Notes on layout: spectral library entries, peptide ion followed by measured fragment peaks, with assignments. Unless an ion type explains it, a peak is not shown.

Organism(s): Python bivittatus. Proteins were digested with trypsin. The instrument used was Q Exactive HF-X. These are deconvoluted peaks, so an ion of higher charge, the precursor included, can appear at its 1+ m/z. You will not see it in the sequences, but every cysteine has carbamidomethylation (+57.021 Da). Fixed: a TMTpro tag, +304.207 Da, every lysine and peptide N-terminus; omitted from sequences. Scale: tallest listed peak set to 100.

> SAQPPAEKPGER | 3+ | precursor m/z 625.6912
175.12 | 22 y1
305.21 | 9 whole tag
392.25 | 8 b1
395.19 | 3 int. PPAE
441.21 | 5 y4-NH3
445.77 | 7 y5 2+
458.24 | 19 y4
463.28 | 12 b2
563.35 | 6 a3
591.34 | 42 b3
742.41 | 3 y11 2+
827.49 | 6 int. PPAEK
890.54 | 5 y5
985.53 | 4 b7
1019.58 | 3 y6
1090.61 | 3 y7
1187.67 | 18 y8
1267.70 | 3 y9-NH3
1284.72 | 100 y9
1395.75 | 7 y10-NH3
1417.83 | 9 b8
Estimated probability: 0.99

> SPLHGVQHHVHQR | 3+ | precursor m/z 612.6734
110.07 | 100 immonium H
175.12 | 40 y1
392.25 | 31 b1
398.74 | 25 b5 2+
440.24 | 29 y3
539.31 | 20 y4
549.29 | 26 y9 2+
602.38 | 69 b3
676.36 | 53 y5
813.43 | 20 y6
1097.57 | 55 y9
Estimated probability: 0.99

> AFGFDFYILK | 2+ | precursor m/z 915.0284
120.08 | 15 immonium F
136.08 | 16 immonium Y
305.21 | 32 whole tag
348.26 | 16 a1
376.25 | 58 b1
451.32 | 100 y1
467.19 | 5 int. FGFD
495.33 | 7 a2
523.32 | 22 b2
564.40 | 61 y2
580.34 | 16 b3
677.49 | 27 y3
699.41 | 10 a4
727.41 | 14 b4
840.55 | 16 y4
842.44 | 68 b5
961.51 | 11 a6
987.62 | 11 y5
989.51 | 19 b6
1102.65 | 8 y6
1152.57 | 64 b7
1378.74 | 19 b9
Estimated probability: 0.99